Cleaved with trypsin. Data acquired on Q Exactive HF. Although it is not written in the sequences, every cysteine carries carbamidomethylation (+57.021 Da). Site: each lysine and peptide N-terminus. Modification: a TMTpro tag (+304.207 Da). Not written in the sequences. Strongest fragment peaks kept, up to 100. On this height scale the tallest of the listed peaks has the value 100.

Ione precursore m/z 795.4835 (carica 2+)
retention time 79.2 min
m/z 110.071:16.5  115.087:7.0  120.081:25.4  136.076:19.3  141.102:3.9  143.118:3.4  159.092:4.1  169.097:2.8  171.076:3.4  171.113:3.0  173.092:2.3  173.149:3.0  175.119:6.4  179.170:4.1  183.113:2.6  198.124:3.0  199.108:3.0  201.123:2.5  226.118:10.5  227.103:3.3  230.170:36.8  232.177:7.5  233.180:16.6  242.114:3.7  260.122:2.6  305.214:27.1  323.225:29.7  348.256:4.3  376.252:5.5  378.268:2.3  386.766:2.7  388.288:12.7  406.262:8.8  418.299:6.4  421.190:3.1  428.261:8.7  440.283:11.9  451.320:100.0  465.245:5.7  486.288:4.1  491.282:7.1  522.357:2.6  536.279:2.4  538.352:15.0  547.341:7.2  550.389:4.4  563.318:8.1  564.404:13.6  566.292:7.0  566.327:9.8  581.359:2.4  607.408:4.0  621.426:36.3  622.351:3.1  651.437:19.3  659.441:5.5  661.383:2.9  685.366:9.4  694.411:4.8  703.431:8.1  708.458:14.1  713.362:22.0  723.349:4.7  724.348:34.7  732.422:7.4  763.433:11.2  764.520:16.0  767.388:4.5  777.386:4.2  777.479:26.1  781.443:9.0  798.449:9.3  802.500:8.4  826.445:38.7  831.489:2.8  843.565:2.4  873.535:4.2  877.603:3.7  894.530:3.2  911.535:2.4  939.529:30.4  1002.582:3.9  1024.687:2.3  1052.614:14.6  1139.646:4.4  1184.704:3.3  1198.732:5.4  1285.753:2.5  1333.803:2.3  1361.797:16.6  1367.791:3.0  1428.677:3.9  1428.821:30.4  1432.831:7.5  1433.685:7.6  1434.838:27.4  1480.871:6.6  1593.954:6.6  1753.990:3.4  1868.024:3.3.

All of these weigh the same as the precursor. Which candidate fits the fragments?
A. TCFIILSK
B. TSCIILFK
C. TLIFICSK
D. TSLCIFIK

The answer is TCFIILSK, option A. Matches (b and y ions) = 13 for A, 4 for B, 6 for C and 5 for D.

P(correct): 99%
Peaks accounted for: 120.081 Imm-F | 305.214 whole tag | 378.268 a1 | 406.262 b1 | 421.190 CFI internal | 451.320 y1 | 538.352 y2 | 566.292 b2 | 651.437 y3 | 685.366 a3 | 713.362 b3 | 764.520 y4 | 798.449 a4 | 826.445 b4 | 877.603 y5 | 911.535 a5 | 939.529 b5 | 1052.614 b6 | 1139.646 b7 | 1184.704 y7
Looks chimeric with: AVLDVAETGTEAAAATGVK (3+, m/z 794.78): 550.389 y2 | 607.408 y3 | 703.431 b4 | 708.458 y4 | 802.500 b5 | 873.535 b6 | 1002.582 b7